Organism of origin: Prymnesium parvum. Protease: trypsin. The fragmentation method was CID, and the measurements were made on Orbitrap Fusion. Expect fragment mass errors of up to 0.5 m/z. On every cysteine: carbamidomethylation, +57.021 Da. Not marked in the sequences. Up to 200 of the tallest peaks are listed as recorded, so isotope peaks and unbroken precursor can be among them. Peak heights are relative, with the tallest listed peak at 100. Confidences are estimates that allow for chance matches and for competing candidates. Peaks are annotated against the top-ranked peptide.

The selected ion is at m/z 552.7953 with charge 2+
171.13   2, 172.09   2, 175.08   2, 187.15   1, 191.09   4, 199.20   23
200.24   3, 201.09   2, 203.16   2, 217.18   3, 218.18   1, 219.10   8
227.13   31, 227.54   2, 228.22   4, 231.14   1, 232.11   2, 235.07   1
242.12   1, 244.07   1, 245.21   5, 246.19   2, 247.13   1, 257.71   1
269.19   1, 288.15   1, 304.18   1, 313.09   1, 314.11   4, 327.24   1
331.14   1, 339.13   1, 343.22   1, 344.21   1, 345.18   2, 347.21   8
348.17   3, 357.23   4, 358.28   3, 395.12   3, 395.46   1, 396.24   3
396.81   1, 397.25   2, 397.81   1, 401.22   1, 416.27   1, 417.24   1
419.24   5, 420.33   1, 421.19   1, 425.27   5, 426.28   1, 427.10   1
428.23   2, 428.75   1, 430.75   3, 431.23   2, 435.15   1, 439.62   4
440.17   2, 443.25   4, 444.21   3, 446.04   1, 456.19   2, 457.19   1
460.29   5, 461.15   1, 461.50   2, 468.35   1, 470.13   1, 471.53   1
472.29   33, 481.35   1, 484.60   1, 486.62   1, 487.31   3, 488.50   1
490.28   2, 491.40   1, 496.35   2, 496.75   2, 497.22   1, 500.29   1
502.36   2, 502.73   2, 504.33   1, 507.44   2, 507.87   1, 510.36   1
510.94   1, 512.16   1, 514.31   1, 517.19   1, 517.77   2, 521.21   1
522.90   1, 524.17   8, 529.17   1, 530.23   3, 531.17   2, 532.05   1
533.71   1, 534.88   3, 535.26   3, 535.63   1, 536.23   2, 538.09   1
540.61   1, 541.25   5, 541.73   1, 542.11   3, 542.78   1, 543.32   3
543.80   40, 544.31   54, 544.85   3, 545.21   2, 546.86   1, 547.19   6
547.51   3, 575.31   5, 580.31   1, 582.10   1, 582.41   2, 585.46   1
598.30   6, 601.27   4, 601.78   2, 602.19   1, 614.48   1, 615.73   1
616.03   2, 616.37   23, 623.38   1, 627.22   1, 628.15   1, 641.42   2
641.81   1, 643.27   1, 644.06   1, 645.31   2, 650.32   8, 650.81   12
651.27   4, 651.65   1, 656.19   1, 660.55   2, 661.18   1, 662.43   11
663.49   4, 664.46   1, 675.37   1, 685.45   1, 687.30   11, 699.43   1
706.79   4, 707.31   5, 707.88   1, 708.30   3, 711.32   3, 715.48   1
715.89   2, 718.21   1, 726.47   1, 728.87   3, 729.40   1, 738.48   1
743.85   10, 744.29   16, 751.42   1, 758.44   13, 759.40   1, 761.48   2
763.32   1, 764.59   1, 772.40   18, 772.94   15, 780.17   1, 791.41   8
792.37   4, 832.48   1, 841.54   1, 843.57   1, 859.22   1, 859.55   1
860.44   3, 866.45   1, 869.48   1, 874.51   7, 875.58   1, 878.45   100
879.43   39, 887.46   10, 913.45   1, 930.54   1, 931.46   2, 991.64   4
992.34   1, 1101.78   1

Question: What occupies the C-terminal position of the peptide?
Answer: Arginine (R).

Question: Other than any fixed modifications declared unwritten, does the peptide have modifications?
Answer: Nope.

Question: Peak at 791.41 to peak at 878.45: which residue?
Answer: A residue mass of 87.03, that of serine (S), matches the observed gap of 87.04.

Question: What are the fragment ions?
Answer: a2 at 199.20; b2 at 227.13; y3 at 347.21; b4-H2O at 425.27; b4-H2O 13C at 426.28; y4 at 460.29; y4 13C at 461.15; b5 at 530.23; p-H2O++ at 543.80; y5 at 575.31; y6 at 662.43; y6 13C at 663.49; b7 at 758.44; b7 13C at 759.40; y7 at 791.41; y7 13C at 792.37; y8-H2O at 860.44; y8 at 878.45; y8 13C at 879.43

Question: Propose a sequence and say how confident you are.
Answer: ILSESDLTAR
Posterior probability: 99%

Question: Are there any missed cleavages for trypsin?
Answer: No missed cleavages.

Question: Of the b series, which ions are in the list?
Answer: b2, b5 and b7.

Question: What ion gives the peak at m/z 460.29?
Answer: The signal at m/z 460.29 is annotated y4: the last 4 residues (LTAR), charge 1+.